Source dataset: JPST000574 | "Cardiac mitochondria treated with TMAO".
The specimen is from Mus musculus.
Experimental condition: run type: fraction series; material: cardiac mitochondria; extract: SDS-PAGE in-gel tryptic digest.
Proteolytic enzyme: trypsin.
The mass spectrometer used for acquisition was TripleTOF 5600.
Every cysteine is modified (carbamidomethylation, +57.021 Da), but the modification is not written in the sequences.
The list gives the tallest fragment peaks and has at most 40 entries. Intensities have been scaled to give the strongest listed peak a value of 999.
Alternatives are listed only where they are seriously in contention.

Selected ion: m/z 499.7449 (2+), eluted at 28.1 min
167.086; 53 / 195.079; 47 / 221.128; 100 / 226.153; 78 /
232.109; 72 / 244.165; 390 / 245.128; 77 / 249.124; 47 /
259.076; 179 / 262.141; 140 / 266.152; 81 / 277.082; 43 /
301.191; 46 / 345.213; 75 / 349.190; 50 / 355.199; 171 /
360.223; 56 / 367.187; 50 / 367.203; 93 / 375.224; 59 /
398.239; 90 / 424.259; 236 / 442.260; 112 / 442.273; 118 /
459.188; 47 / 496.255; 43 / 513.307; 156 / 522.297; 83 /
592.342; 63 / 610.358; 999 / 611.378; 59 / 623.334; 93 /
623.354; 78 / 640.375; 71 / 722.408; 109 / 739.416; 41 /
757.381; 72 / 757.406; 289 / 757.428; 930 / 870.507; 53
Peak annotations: 262.141 y2 +DK | 375.224 y3 +L | 522.297 y4 +F | 623.334 y5 +T | 722.408 y6 +V | 277.082 b2 +EM[Oxidation] | 259.076 b2-H2O | 459.188 b4-H2O
Match: EM[Oxidation]VTFLDK, 0.90
Modifications: oxidation on M2
Calculated mass: 997.4790 Da
Matched intensity: 13%
Cleavages seen: 5 of 7
Species: Mus musculus
Neutral mass: 997.475 Da
Residues whose order the peaks leave open: E1-M2, D7-K8